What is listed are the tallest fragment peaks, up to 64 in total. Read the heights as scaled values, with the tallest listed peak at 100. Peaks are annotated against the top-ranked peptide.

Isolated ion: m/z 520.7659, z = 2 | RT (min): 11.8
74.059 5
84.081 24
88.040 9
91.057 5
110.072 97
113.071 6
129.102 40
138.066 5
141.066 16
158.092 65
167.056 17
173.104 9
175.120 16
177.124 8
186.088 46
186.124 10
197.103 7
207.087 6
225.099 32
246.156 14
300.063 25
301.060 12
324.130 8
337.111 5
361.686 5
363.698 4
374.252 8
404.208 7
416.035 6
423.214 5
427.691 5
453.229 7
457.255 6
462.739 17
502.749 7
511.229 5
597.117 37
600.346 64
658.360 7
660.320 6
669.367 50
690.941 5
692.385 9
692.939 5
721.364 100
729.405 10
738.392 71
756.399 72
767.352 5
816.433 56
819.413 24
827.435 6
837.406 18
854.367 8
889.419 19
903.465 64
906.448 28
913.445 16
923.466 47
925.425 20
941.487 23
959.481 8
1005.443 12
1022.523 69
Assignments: y1 +R 175.120, y2 +A 246.156, y6 658.360, y7 +A 729.405, y8 +S 816.433, y9 +S 903.465, b2 +HS 225.099, y1-NH3 158.092, b2-H2O 207.087, a2 197.103, imm(H) 110.072
Best hit: HSSAGQQVAR
How sure: 99%
Mods: none
Molecular formula: C41H69N17O15
Calculated monoisotopic mass: 1039.5159 Da
Mass error: +1.3 ppm
Explained intensity: 26%
Measured neutral mass: 1039.517 Da

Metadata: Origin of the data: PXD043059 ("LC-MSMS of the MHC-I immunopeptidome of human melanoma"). Sample species: Homo sapiens. Experimental condition: extract: MHC class I immunoprecipitated peptides. The peptides were not produced by a protease digestion step. Run on orbitrap.